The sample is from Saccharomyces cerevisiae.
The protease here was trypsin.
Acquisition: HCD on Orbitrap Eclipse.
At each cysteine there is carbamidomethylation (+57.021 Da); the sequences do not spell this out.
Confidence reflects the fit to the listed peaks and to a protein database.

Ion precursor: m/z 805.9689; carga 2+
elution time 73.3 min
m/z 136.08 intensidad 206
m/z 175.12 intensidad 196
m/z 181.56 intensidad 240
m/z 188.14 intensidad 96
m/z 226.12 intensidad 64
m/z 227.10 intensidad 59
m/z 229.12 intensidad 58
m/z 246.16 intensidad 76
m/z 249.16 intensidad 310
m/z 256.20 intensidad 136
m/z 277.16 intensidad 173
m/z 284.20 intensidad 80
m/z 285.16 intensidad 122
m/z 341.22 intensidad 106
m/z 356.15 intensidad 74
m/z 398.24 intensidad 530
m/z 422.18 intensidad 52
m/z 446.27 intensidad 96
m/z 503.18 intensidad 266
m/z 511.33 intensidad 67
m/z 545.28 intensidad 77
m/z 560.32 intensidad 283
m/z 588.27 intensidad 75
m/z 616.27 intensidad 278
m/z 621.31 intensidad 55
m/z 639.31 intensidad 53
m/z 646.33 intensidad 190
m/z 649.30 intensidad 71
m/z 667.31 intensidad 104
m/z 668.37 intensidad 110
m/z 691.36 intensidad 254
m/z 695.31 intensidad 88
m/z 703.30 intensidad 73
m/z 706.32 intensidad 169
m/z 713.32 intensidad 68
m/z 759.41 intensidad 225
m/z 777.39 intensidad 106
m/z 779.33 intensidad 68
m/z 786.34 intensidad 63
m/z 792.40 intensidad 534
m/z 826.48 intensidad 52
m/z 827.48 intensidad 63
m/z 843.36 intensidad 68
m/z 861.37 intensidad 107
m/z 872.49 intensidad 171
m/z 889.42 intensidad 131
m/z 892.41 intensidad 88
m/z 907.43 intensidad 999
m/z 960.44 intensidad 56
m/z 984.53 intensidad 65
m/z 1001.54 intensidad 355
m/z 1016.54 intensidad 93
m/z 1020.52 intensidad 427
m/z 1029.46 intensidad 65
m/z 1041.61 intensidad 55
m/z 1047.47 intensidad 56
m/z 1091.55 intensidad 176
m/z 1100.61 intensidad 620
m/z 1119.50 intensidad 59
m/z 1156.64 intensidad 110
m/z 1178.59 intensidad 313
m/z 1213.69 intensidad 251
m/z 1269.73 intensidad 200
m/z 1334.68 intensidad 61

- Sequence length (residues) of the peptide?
  It has 13 residues.

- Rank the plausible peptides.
  INK[Acetyl]IVEILTNQQR (very high)

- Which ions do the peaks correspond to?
  y1 (175.12), y4 (545.28), y5 (646.33), y6 (759.41), y7 (872.49), y8 (1001.54), y9 (1100.61), y10 (1213.69), b3 (398.24), b4 (511.33)

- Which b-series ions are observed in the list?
  b3 and b4.

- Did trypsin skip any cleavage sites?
  None.